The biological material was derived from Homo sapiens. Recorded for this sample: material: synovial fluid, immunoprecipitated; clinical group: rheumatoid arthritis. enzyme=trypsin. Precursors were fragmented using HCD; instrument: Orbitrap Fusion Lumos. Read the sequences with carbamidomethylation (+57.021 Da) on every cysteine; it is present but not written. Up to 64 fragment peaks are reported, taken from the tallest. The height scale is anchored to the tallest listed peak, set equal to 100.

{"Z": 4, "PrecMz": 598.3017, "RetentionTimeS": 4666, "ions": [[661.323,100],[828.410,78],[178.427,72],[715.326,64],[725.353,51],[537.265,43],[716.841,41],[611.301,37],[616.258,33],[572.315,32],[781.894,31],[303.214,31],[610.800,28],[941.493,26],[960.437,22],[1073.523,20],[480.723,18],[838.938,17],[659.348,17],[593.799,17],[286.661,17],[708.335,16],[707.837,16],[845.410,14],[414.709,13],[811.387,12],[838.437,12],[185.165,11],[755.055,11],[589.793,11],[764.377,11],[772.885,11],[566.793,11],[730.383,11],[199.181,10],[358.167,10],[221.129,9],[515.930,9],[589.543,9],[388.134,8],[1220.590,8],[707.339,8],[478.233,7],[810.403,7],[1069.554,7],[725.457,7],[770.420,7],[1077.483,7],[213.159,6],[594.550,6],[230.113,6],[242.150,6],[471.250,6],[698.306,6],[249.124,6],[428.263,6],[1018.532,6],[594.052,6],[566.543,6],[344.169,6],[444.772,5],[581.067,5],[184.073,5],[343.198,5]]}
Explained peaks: y2 +KR 303.214, y5 +PGD 572.315, y5++ 286.661, y6 +S 659.348, y7 +A 730.383, y8 +D 845.410, y9 +D 960.437, y9++ 480.723, y10 +L 1073.523, y10++ 537.265, y11 +F 1220.590, y11++ 610.800, y12++ +T 661.323, y13++ +Q 725.353, y14++ +L 781.894, y15++ +L 838.437, b5 616.258, b6 +V 715.326, b6++ 358.167, b7 +L 828.410, b7++ 414.709, b8 +L 941.493, b8++ 471.250, b9 +Q 1069.554, y13-NH3++ 716.841, y14-H2O++ 772.885, b6-NH3 698.306, b7-H2O 810.403, b7-NH3 811.387, precursor-H2O++++ 593.799, VL-CO internal 185.165, VL internal 213.159, TF-CO internal 221.129, QT internal 230.113, LQ internal 242.150, TF internal 249.124, LQT internal 343.198, precursor-H2O++++ M+1 594.052, y11++ M+1 611.301, y15++ M+1 838.938
Peptide: DKDQEVLLQTFLDDASPGDKR (0.99)
PTMs: none
Calculated monoisotopic mass: 2389.1761 Da
Matched intensity: 77%
Bonds covered: 13 of 20
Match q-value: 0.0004
Taxon: Homo sapiens
Precursor neutral mass: 2389.178 Da
Order not fixed by the main ion series: D1-E5, P17-D19, K20-R21